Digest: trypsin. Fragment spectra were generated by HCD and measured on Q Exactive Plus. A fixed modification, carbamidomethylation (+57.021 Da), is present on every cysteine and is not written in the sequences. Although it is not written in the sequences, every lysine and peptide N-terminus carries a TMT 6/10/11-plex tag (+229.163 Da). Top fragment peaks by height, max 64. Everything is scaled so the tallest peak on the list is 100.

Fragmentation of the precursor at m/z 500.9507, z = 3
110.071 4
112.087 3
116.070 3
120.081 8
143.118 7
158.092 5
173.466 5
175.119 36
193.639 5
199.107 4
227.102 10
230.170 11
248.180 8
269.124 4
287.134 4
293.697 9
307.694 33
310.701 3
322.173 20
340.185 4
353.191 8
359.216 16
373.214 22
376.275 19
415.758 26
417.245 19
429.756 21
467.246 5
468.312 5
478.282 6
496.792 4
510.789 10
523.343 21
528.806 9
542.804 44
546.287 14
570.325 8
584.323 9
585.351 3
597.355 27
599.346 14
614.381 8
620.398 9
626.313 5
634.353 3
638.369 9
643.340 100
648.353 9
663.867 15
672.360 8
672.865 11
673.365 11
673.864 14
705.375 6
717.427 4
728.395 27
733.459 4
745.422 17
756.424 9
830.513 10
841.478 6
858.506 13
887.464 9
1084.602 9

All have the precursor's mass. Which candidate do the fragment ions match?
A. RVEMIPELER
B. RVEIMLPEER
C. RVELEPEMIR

A, RVEMIPELER.

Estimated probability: 0.99
Peak annotations:
- y1, 175.119
- y3, 417.245
- y4, 546.287
- y5, 643.340
- y5^2+, 322.173
- y6, 756.424
- y7, 887.464
- b1^2+, 193.639
- b3, 614.381
- b3^2+, 307.694
- b4, 745.422
- b4^2+, 373.214
- b5, 858.506
- b5^2+, 429.756
- b6^2+, 478.282
- b7, 1084.602
- b7^2+, 542.804
- b8^2+, 599.346
- b9^2+, 663.867
- y1-17, 158.092
- y2-17, 287.134
- y5-17, 626.313
- b2-17, 468.312
- b3-17, 597.355
- b4-17, 728.395
- b5-17, 841.478
- a4, 717.427
- a5, 830.513
- PE-28 internal, 199.107
- PE internal, 227.102
- IPE internal, 340.185
- imm R-17, 112.087
- tag ion, 230.170